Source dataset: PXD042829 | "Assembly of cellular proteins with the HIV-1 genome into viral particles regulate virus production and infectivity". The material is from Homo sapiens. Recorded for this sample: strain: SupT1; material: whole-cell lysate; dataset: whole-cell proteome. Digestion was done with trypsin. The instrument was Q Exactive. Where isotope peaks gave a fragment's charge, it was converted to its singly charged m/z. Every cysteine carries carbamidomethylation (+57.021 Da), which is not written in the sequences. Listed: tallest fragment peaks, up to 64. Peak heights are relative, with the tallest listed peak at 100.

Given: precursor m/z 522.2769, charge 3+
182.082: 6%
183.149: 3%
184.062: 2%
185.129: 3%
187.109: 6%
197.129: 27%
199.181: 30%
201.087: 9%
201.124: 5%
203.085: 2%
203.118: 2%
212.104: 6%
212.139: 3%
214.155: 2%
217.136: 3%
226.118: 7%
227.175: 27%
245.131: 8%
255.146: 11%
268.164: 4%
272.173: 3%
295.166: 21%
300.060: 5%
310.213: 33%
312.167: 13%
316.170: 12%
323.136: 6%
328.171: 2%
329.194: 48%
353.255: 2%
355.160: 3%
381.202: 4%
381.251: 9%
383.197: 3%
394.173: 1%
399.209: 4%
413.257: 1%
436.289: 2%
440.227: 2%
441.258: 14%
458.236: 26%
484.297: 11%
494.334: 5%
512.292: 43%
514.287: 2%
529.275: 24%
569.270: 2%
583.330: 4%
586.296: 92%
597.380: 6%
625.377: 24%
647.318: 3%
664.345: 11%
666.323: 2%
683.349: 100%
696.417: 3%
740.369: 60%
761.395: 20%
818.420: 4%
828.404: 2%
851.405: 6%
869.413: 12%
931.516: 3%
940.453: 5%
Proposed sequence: PVLMALAEGPGAEGPR
Certainty: 99%
Competing matches: none close
Modifications: none | Elemental formula: C68H113N19O21S | Share of listed intensity explained: 75% | Bond coverage: 13 of 15 | Protein: Transcription intermediary factor 1-beta (TRIM28, Q13263) | Protein's organism: Homo sapiens | Observed mass: 1563.809 Da
Fragment ions: 683.349 is y7, 586.296 is y6, 740.369 is y8, 329.194 is y3, 512.292 is b5, 310.213 is b3, 197.129 is b2, 458.236 is y4, 625.377 is b6, 529.275 is y5, 441.258 is b4, 312.167 is y3-NH3, 316.170 is internal-LMA, 869.413 is y9, 255.146 is y2-NH3, 484.297 is a5, 201.087 is internal-AE, 245.131 is internal-LM, 226.118 is internal-PGA, 212.104 is internal-GPG, 597.380 is a6, 851.405 is y9-H2O, 940.453 is y10, 355.160 is internal-AEGP, 185.129 is internal-AL, 217.136 is internal-LM-CO, 272.173 is y2, 696.417 is b7, 569.270 is y6-NH3, 440.227 is y4-H2O, 203.085 is internal-MA, 666.323 is y7-NH3, 413.257 is a4